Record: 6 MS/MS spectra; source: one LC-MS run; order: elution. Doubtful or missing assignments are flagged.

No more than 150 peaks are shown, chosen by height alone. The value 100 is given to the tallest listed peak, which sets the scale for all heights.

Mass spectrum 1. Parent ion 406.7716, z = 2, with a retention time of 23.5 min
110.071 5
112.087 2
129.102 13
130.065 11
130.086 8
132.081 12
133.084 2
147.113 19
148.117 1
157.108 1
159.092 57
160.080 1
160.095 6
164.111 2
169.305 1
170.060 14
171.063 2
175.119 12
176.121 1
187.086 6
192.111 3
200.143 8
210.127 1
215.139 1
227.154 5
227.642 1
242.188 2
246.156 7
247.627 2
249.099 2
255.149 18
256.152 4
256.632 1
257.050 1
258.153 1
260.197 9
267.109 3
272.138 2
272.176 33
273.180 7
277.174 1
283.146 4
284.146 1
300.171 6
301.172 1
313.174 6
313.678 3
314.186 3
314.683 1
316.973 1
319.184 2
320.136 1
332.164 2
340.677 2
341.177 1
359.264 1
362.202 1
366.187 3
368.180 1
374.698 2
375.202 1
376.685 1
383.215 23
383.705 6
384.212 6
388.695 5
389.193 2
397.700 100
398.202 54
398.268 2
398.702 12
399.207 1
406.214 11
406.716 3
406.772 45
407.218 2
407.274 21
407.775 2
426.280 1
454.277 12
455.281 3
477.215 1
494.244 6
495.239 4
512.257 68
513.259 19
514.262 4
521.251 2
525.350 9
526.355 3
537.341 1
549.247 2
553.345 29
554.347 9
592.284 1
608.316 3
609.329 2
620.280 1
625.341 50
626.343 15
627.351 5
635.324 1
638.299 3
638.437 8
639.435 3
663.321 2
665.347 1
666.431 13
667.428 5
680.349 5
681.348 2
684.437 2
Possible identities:
* RTPVVLK - likely, 75%
* none of these - long shot, 25%
Precursor neutral mass: 811.529 Da
Ion assignments:
* 406.772 = prec^2
* 553.345 = b5
* 407.274 = prec^2 13C
* 147.113 = y1
* 129.102 = y1-18
* 666.431 = b6
* 454.277 = b4
* 525.350 = a5
* 554.347 = b5 13C
* 260.197 = y2
* 130.086 = y1-17
* 638.437 = a6
* 667.428 = b6 13C
* 639.435 = a6 13C
* 455.281 = b4 13C
* 526.355 = a5 13C
* 242.188 = y2-18
* 407.775 = prec^2 13C2
* 112.087 = immonium R-17
* 258.153 = b2
* 426.280 = a4
* 359.264 = y3
* 227.642 = b4^2
* 148.117 = y1 13C
* 277.174 = b5^2

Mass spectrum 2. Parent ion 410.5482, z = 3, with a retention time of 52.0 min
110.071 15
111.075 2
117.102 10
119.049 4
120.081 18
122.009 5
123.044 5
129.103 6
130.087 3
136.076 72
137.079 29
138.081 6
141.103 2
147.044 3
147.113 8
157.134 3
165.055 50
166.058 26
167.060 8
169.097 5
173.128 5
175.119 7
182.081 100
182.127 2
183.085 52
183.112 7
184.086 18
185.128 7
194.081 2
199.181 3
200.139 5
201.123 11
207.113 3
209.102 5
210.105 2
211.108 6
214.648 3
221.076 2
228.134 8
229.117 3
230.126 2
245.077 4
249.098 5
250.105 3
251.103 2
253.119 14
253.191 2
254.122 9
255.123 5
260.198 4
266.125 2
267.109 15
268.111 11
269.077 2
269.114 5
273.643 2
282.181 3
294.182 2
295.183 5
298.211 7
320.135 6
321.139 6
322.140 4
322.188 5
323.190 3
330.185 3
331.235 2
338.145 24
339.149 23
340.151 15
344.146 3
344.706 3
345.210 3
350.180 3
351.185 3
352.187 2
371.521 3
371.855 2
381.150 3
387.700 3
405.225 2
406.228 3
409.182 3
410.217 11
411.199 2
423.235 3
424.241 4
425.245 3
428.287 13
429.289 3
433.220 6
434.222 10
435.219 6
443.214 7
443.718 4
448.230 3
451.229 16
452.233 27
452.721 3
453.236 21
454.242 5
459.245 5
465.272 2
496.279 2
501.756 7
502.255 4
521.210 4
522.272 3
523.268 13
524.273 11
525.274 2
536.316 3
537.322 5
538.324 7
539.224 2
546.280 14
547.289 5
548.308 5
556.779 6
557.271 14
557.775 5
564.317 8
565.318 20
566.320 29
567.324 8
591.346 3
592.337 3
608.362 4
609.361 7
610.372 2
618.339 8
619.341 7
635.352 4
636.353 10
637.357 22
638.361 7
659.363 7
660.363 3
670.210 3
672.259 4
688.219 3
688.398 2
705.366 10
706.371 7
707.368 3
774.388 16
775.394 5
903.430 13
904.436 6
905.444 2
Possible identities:
* VQVEDLSHFR - near certain, 99%
Elemental formula: C54H84N16O17; Precursor error: +2.2 ppm; Explained intensity: 16%; Bond coverage: 8 of 9; Precursor neutral mass: 1228.623 Da; Order taken from the database: V1-Q2
Ion assignments:
* 120.081 = immonium F
* 774.388 = y6
* 110.071 = immonium H
* 546.280 = y4
* 557.271 = y9-17^2
* 903.430 = y7
* 228.134 = b2
* 501.756 = y8^2
* 443.214 = y7-18^2
* 175.119 = y1
* 659.363 = y5
* 904.436 = y7 13C
* 211.108 = b2-17
* 556.779 = y9-18^2
* 775.394 = y6 13C
* 200.139 = a2
* 459.245 = y3
* 322.188 = y2
* 557.775 = y9-17^2 13C
* 443.718 = y7-18^2 13C
* 502.255 = y8^2 13C
* 660.363 = y5 13C
* 387.700 = y6^2
* 330.185 = y5^2
* 273.643 = y4^2
* 230.126 = y3^2
* 111.075 = immonium H 13C
* 905.444 = y7 13C2

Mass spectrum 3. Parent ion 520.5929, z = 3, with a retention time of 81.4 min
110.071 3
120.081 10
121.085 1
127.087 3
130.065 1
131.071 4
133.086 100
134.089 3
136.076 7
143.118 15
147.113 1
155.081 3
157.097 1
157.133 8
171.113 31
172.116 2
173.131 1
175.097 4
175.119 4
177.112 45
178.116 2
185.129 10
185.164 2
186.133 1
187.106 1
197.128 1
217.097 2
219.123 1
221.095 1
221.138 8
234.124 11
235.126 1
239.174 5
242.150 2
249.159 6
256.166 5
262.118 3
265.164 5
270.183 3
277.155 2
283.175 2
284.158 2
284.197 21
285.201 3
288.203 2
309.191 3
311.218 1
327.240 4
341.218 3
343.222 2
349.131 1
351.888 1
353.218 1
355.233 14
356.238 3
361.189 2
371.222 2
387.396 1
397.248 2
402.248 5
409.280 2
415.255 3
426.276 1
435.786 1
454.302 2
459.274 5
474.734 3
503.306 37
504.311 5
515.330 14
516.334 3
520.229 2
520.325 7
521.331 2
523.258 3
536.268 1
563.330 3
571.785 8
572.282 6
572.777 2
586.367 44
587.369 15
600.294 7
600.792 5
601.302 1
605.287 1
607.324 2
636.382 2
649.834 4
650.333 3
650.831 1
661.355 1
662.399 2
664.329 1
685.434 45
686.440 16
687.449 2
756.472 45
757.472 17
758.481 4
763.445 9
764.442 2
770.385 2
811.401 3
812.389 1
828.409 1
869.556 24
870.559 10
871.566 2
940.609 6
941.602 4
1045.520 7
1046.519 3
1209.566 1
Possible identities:
* NFVGPPHFQVIC[Methylthio]R - very likely, 90%
Elemental formula: C71H106N20O16S2; Precursor error: +2.0 ppm; Explained intensity: 11%; Bond coverage: 9 of 12; Precursor neutral mass: 1558.757 Da; Order taken from the database: N1-F2, V10-C12
Ion assignments:
* 234.124 = a2
* 120.081 = immonium F
* 571.785 = y9^2
* 600.294 = y10^2
* 1045.520 = y8
* 572.282 = y9^2 13C
* 600.792 = y10^2 13C
* 649.834 = y11^2
* 175.119 = y1
* 262.118 = b2
* 811.401 = y6
* 1046.519 = y8 13C
* 650.333 = y11^2 13C
* 474.734 = y7^2
* 523.258 = y8^2
* 110.071 = immonium H
* 361.189 = b3
* 664.329 = y5
* 650.831 = y11^2 13C2
* 235.126 = a2 13C
* 536.268 = y4
* 121.085 = immonium F 13C
Probable co-eluting peptide: VALAVALNLR (2+, m/z 520.33): b2 171.113, b3 284.197, y2 288.203, b4 355.233, y3 402.248, b5 454.302, y4 515.330, y5 586.367, y6 685.434, y7 756.472, y8 869.556

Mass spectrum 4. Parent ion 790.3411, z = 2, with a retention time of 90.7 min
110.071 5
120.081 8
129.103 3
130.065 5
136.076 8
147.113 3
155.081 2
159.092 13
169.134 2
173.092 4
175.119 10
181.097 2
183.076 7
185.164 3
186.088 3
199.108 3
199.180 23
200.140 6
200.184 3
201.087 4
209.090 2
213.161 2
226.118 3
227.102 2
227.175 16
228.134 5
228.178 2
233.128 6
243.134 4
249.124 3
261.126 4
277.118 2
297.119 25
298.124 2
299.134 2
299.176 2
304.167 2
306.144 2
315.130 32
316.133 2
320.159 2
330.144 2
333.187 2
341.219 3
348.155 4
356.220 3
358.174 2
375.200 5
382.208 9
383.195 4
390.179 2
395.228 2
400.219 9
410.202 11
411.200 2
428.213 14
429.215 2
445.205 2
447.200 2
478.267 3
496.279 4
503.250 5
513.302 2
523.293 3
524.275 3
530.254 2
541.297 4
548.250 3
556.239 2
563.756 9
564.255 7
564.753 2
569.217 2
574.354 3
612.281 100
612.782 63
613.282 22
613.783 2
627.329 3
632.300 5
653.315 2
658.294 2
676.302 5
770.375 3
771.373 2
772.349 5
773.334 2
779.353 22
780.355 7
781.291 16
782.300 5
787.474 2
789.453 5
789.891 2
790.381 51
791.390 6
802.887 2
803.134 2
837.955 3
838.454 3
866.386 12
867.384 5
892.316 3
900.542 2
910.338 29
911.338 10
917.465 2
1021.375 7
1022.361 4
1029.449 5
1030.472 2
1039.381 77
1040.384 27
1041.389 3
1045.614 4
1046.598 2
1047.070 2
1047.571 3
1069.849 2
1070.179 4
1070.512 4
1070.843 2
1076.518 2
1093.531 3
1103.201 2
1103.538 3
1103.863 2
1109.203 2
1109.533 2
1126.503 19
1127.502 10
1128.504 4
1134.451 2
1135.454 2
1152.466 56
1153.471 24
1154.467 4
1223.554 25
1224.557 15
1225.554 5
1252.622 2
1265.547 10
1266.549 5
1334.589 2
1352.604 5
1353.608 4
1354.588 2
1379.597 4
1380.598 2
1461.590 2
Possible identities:
* EANLLEEC[Methylthio]EQAER - near certain, 99%
Elemental formula: C62H102N18O26S2; Precursor error: +1.4 ppm; Explained intensity: 43%; Bond coverage: 9 of 12; Precursor neutral mass: 1578.668 Da; Order taken from the database: E1-A2, E9-Q10, A11-E12
Ion assignments:
* 1039.381 = y8
* 1152.466 = y9
* 315.130 = b3
* 910.338 = y7
* 1040.384 = y8 13C
* 297.119 = b3-18
* 1153.471 = y9 13C
* 199.180 = LL-28 internal
* 227.175 = LL internal
* 781.291 = y6
* 428.213 = b4
* 410.202 = b4-18
* 1265.547 = y10
* 911.338 = y7 13C
* 175.119 = y1
* 400.219 = a4
* 1021.375 = y8-18
* 183.076 = b2-18
* 200.140 = NL-28 internal
* 632.300 = y5
* 1266.549 = y10 13C
* 228.134 = NL internal
* 782.300 = y6 13C
* 375.200 = y3
* 1379.597 = y11
* 201.087 = b2
* 173.092 = a2
* 1022.361 = y8-17
* 541.297 = b5
* 243.134 = LE internal
* 1154.467 = y9 13C2
* 1041.389 = y8 13C2
* 186.088 = AN internal
* 356.220 = LLE internal
* 524.275 = b5-17
* 341.219 = NLL internal
* 200.184 = LL-28 internal 13C
* 316.133 = b3 13C
* 298.124 = b3-18 13C
* 429.215 = b4 13C
* 228.178 = LL internal 13C
* 1135.454 = y9-18 13C
* 358.174 = y3-17
* 1134.451 = y9-18
* 513.302 = a5
* 1380.598 = y11 13C
* 653.315 = b6-17

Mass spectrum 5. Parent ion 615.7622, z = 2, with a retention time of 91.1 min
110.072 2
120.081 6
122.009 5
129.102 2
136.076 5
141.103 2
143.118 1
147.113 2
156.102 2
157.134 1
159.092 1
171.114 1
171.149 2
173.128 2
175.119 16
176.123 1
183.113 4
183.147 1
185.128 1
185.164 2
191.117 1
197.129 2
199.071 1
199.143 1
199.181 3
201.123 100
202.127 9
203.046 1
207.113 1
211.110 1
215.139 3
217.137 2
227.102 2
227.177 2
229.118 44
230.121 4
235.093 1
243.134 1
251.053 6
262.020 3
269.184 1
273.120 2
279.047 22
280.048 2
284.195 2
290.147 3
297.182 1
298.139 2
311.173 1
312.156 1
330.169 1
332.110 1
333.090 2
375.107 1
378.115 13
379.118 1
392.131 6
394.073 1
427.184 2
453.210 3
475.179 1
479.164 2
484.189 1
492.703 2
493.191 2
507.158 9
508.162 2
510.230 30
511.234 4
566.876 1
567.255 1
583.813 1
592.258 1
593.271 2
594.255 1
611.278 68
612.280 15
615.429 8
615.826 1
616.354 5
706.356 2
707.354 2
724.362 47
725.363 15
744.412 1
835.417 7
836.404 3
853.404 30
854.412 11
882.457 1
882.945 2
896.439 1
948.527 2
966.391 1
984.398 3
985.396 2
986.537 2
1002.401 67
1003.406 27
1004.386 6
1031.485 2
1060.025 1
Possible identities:
* DLC[Methylthio]ELTGYDR - near certain, 99%
Elemental formula: C50H79N13O19S2; Precursor error: +3.4 ppm; Explained intensity: 83%; Bond coverage: 8 of 9; Precursor neutral mass: 1229.510 Da; Order taken from the database: D1-L2
Ion assignments:
* 201.123 = a2
* 611.278 = y5
* 1002.401 = y8
* 724.362 = y6
* 229.118 = b2
* 510.230 = y4
* 853.404 = y7
* 1003.406 = y8 13C
* 279.047 = C[Methylthio]E internal
* 175.119 = y1
* 612.280 = y5 13C
* 725.363 = y6 13C
* 378.115 = b3
* 854.412 = y7 13C
* 202.127 = a2 13C
* 507.158 = b4
* 392.131 = LC[Methylthio]E internal
* 251.053 = C[Methylthio]E-28 internal
* 136.076 = immonium Y
* 511.234 = y4 13C
* 230.121 = b2 13C
* 290.147 = y2
* 453.210 = y3
* 984.398 = y8-18
* 215.139 = LT internal
* 985.396 = y8-18 13C
* 479.164 = a4
* 706.356 = y6-18
* 492.703 = y8-18^2
* 273.120 = y2-17
* 493.191 = y8-17^2
* 197.129 = LT-18 internal
* 280.048 = C[Methylthio]E internal 13C
* 508.162 = b4 13C
* 593.271 = y5-18
* 707.354 = y6-18 13C
* 594.255 = y5-17
* 176.123 = y1 13C
* 243.134 = EL internal
* 379.118 = b3 13C
* 211.110 = b2-18

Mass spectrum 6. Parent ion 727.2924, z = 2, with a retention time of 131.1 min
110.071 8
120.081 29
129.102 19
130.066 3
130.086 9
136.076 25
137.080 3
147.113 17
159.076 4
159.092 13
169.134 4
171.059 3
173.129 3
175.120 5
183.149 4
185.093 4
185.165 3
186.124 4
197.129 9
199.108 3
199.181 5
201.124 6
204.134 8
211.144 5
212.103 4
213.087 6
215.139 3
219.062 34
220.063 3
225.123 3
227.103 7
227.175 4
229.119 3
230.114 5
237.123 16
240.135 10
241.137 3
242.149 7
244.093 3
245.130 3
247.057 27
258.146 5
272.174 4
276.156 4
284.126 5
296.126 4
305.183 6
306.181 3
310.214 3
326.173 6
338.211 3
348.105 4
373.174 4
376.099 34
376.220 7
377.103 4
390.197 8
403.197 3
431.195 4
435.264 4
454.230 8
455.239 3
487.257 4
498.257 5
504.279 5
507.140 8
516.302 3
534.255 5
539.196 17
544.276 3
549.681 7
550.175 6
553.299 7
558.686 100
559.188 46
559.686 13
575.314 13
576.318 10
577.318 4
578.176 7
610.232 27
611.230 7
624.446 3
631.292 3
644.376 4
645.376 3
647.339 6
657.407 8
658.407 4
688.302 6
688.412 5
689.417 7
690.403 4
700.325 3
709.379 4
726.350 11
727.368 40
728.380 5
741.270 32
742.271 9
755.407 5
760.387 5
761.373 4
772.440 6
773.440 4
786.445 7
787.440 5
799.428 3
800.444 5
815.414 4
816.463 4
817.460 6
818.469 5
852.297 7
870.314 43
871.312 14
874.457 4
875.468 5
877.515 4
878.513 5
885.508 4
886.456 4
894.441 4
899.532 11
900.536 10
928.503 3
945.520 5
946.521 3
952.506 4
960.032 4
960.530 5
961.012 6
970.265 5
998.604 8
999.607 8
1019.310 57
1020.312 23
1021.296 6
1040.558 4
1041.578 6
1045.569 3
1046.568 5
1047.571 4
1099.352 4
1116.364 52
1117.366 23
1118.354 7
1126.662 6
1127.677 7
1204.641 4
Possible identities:
* [Gln->pyro-Glu]-QLLPC[Methylthio]EMAC[Methylthio]NEK - near certain, 99%
Elemental formula: C58H96N14O19S5; Precursor error: +8.4 ppm; Explained intensity: 52%; Bond coverage: 10 of 11; Precursor neutral mass: 1452.570 Da; Order taken from the database: Q1-L2
Ion assignments:
* 558.686 = y9^2
* 1019.310 = y8
* 1116.364 = y9
* 559.188 = y9^2 13C
* 870.314 = y7
* 376.099 = PC[Methylthio]E internal
* 219.062 = PC[Methylthio]-28 internal
* 741.270 = y6
* 247.057 = PC[Methylthio] internal
* 610.232 = y5
* 1117.366 = y9 13C
* 1020.312 = y8 13C
* 129.102 = y1-18
* 539.196 = y4
* 147.113 = y1
* 871.312 = y7 13C
* 559.686 = y9^2 13C2
* 742.271 = y6 13C
* 197.129 = a2
* 130.086 = y1-17
* 507.140 = PC[Methylthio]EM internal
* 390.197 = y3
* 549.681 = y9-18^2
* 611.230 = y5 13C
* 852.297 = y7-18
* 578.176 = PC[Methylthio]EMA internal
* 550.175 = y9-17^2
* 199.181 = LL-28 internal
* 258.146 = y2-18
* 211.144 = LP internal
* 183.149 = LP-28 internal
* 227.175 = LL internal
* 276.156 = y2
* 373.174 = y3-17
* 435.264 = b4
* 377.103 = PC[Methylthio]E internal 13C
* 225.123 = b2
* 220.063 = PC[Methylthio]-28 internal 13C
* 310.214 = a3
* 244.093 = NE internal
* 338.211 = b3

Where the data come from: The sample is from Rattus norvegicus. Sample details: strain: BXH6 recombinant inbred; material: liver; genotype: wild type. Proteolysis was carried out with trypsin. The spectra come from Orbitrap Exploris 480, and fragmentation was by HCD.